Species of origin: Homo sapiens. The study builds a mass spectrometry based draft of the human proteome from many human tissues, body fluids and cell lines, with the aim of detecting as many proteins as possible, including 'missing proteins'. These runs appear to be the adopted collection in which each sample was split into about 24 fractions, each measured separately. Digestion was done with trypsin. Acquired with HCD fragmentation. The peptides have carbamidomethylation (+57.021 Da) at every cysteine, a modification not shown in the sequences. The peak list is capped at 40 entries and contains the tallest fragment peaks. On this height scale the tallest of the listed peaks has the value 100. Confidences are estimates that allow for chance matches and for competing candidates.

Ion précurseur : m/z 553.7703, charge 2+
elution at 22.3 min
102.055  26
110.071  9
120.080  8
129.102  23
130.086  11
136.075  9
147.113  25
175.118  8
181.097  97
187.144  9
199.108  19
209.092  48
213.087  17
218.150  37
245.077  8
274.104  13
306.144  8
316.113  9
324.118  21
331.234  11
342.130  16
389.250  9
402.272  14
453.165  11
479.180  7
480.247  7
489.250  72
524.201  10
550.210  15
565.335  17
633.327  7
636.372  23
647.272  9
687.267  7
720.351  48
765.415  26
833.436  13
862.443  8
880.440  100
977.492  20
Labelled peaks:
mz,ion
147.113,y1
218.150,y2
331.234,y3
402.272,y4
565.335,y5
636.372,y6
765.415,y7
880.440,y8
977.492,y9
489.250,y9^2+
342.130,b3
129.102,y1-18
130.086,y1-17
480.247,y9-18^2+
209.092,b2-18
324.118,b3-18
453.165,b4-18
524.201,b5-18
687.267,b6-18
102.055,a1
199.108,a2
213.087,int. PD
245.077,int. DE
306.144,int. AYA
316.113,int. DEA
479.180,int. DEAY
647.272,int. PDEAYA
136.075,immonium Y
Call: (ac)-SPDEAYAIAK, probability 0.99
Elemental formula: C49H75N11O18; Precursor error: -2.8 ppm; Matched intensity: 71%; Neutral mass: 1105.526 Da